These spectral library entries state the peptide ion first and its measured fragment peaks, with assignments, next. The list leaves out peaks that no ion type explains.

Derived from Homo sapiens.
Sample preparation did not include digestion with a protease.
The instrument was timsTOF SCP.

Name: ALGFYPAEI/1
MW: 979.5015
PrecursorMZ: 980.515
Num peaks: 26
242.152 8 b3+
243.136 5 y2-H2O+
261.139 4 y2+
298.142 22 int(PAE)
318.183 3 int(LGF)
332.170 8 y3+
361.228 31 a4+
368.163 11 int(GFY)
389.222 16 b4+
411.226 10 y4-H2O+
429.237 100 y4+
461.205 6 int(YPAE)
465.213 2 int(GFYP)
481.252 2 int(LGFY)
524.290 31 a5+
534.267 3 b5-H2O+
552.281 11 b5+
574.291 3 y5-H2O+
592.298 30 y5+
621.342 2 a6+
649.334 6 b6+
692.369 3 a7+
720.365 3 b7+
821.423 5 a8+
849.424 6 b8+
962.492 2 p-H2O+
Certainty: firm

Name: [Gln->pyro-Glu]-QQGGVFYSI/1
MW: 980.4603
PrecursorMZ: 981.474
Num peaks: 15
219.134 3 y2+
297.121 7 b3+
354.142 19 b4+
398.173 4 int(FYS)
425.216 83 a5+
453.213 100 b5+
467.229 2 int(GVFY)
511.260 9 y4-H2O+
529.266 11 y4+
572.283 17 a6+
600.280 56 b6+
735.348 7 a7+
763.337 18 b7+
832.362 5 b8-H2O+
850.377 6 b8+
Certainty: firm

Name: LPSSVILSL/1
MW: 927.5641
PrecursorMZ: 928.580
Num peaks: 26
272.124 4 int(PSS)
298.182 3 b3+
357.215 2 a4+
367.202 9 b4-H2O+
371.195 7 int(PSSV)
385.210 10 b4+
413.280 3 int(SVIL)
445.305 2 y4+
456.284 22 a5+
466.269 38 b5-H2O+
484.278 67 b5+
526.358 2 y5-H2O+
544.370 2 y5+
569.367 25 a6+
579.351 14 b6-H2O+
597.361 100 b6+
631.396 3 y6+
682.451 17 a7+
692.440 12 b7-H2O+
710.446 54 b7+
718.430 2 y7+
769.484 4 a8+
779.475 3 b8-H2O+
797.475 14 b8+
815.483 2 y8+
910.538 2 p-H2O+
Certainty: firm